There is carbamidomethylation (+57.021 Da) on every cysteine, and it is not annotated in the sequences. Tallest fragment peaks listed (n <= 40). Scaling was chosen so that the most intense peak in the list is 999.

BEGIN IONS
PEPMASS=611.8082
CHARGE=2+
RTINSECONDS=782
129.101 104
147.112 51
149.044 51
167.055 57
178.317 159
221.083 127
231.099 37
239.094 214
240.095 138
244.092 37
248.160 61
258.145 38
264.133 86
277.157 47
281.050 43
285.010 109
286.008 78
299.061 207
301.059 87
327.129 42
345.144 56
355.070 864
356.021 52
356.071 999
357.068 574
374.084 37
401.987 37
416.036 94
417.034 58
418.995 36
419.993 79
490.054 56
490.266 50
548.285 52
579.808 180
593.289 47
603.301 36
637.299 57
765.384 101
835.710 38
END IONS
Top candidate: GGETIKNM[Oxidation]QTK
Confidence: 90%
Lower-ranked matches: none
Elemental formula: C49H87N15O19S
Calculated monoisotopic mass: 1221.6023 Da
Precursor mass error: -0.4 ppm
Share of listed intensity explained: 15%
Backbone bonds with an ion: 6 of 10
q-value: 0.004
Stretches of unproven order: G1-E3, N7-Q9
Peak labels:
y1-H2O: 129.101
y1: 147.112
b3: 244.092
y2: 248.160
b4-H2O: 327.129
b4: 345.144
y8++: 490.266
precursor-CH4SO++: 579.808
precursor-NH3++: 603.301
y5: 637.299
y6: 765.384

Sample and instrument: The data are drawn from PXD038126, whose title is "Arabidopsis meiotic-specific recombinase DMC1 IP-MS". The sample under study is from Arabidopsis thaliana. The sample: treatment: anti-FLAG immunoprecipitation. enzyme=trypsin. The instrument in this experiment was Orbitrap Fusion Lumos; ions were fragmented by HCD.